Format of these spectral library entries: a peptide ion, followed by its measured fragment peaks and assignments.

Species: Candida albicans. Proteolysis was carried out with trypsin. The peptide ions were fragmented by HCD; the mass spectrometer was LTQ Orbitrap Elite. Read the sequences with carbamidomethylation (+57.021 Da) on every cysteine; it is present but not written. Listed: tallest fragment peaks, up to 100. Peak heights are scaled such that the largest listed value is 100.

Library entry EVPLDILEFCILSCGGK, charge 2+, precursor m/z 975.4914
101.072 19
110.072 27
120.082 72 imm(F)
129.103 42 y1-H2O
130.087 20 y1-NH3
133.044 10 imm(C(cam))
136.077 40
143.119 13
147.114 32 y1
159.092 23
166.087 10
169.134 13
170.093 16
171.077 9
171.114 16
173.130 13
175.120 18
183.114 13
183.151 52
185.130 9
187.074 9
197.130 23
199.181 18
200.141 10
201.124 45 a2
211.146 27
213.088 8
215.104 8
215.140 26
216.100 11
218.097 16
225.125 9
226.119 12
227.105 19
227.176 14
228.136 12
229.120 33 b2
230.115 25
234.146 23
239.115 10
242.151 17
246.092 22
254.152 9
258.147 14
261.159 11 y3
268.168 9
273.124 9
294.183 16
312.157 8
324.231 10
326.173 100 b3
332.162 8
333.088 10
345.151 11
355.166 9
359.177 18
372.226 17
404.252 12
411.263 16 a4
415.186 19
421.189 15 y4
439.258 26 b4
455.272 8
501.302 18
508.224 31 y5
529.267 8
552.339 13 int PLDIL
568.292 14
618.290 10
621.306 13 y6
681.381 10 int PLDILE
701.316 8
731.294 8
734.386 11 y7
751.411 10
826.465 13
828.462 8
852.445 8
877.384 10
894.422 18 y8
937.463 10
945.459 11
977.479 39
1041.494 17 y9
1059.811 8
1067.541 8
1079.597 8
1080.586 9
1152.551 24
1170.526 18 y10
1171.529 23 y10 13C
1206.585 9
1223.584 10
1250.511 13
1283.631 27 y11
1306.769 12
1336.655 12
1377.856 9
1419.849 12
1511.715 16
Reliability: 98%

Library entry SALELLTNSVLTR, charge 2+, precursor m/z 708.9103
101.072 18
102.056 12 imm(E)
110.072 26
120.082 65
129.066 12
129.103 42
130.066 11
130.087 11
131.082 12 a2
132.081 21
133.062 12
136.076 32
147.114 17
155.083 8
157.061 6
157.134 7
158.094 8 y1-NH3
159.077 26 b2
159.092 100
169.135 7
170.061 6
173.130 30
175.120 38 y1
185.130 9
185.166 6
187.072 11
187.088 8
197.130 8
197.166 7
199.182 29
200.105 16
200.141 7
201.089 8
201.124 30
203.067 6
209.105 15
215.141 19
217.171 7
219.151 16
225.124 6
227.140 6
227.177 18
228.136 7
235.145 6
240.099 6
242.152 10
243.135 32
245.166 10
247.146 7
254.151 9 b3-H2O
258.110 8
272.162 31 b3
273.134 8
276.169 8 y2
284.104 17
301.129 22
314.173 6 int ALE
314.209 13 int VLT
321.158 6
329.147 15
356.221 9 int LEL
383.195 10 b4-H2O
389.148 8
389.254 10 y3
401.206 24 b4
414.240 9 int NSVL
452.227 7
503.192 10
514.292 12 b5
575.357 9 y5
590.323 6
599.296 15
689.395 27 y6
690.407 8
691.378 13
693.338 7
710.890 8
712.385 13
757.357 6
762.414 15
789.422 7
790.448 65 y7
799.414 71
804.406 10
849.447 40
875.444 14
903.531 48 y8
912.501 23
960.484 12
977.507 25
988.529 11
1009.509 6
1016.621 31 y9
1018.609 6
1026.542 20
1090.593 11
1101.611 7
1145.671 18 y10
1212.605 16
1214.681 7
Reliability: 99%

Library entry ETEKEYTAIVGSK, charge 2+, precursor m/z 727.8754
101.108 3 imm(K)
102.056 19 a1
107.503 3
110.072 3
129.103 100 y1-H2O
130.087 15 y1-NH3
136.076 5 imm(Y)
140.072 8
147.114 26 y1
158.082 3
167.083 2
175.120 9
185.093 7
195.078 9
195.113 2
197.129 3
199.109 2
203.104 12 a2
213.088 22 b2-H2O
216.136 9 y2-H2O
222.125 3
231.099 12 b2
234.146 24 y2
240.135 38 int EK-H2O
244.130 2 int VGS
255.146 3
258.146 9 int EK
269.126 14
273.158 6 y3-H2O
286.152 13
286.179 2 int TAI
291.168 66 y3
296.125 2
318.147 4 int YTA-H2O
324.120 2
336.158 3 int YTA
341.221 3 int AIVG
342.132 8 b3-H2O
359.194 3 int TEK
360.142 3 b3
369.180 4 int EKE-H2O
372.228 3 y4-H2O
376.154 2
387.187 2 int EKE
390.237 46 y4
447.191 4
449.243 4 int YTAI
452.215 3
465.201 5 int EYTA
470.229 6 b4-H2O
488.239 6 b4
503.320 11 y5
539.799 4 y10-NH3 2+
548.309 23 y10 2+
560.276 2
574.359 13 y6
575.284 2
578.281 3
581.261 7
599.271 16 b5-H2O
603.824 7 y11-H2O 2+
612.830 4 y11 2+
617.281 9 b5
659.389 24
663.353 6 y12 2+
663.874 13
675.409 18 y7
700.411 2
706.384 6
709.867 10
710.370 13
711.386 2
718.871 45 prec-H2O 2+
730.367 12
762.333 2 b6-H2O
774.414 7
780.341 5 b6
797.420 14
805.443 3
838.472 39 y8
845.365 2
863.382 2 b7-H2O
881.396 3 b7
916.411 3
934.419 7 b8-H2O
949.504 6 y9-H2O
952.433 10 b8
967.515 43 y9
974.523 4
975.540 2
1029.482 2
1047.516 5
1048.504 3
1065.520 7 b9
1066.504 2
1095.609 14 y10
1164.567 2
1170.656 12
1180.550 2
1224.650 6 y11
Reliability: 99%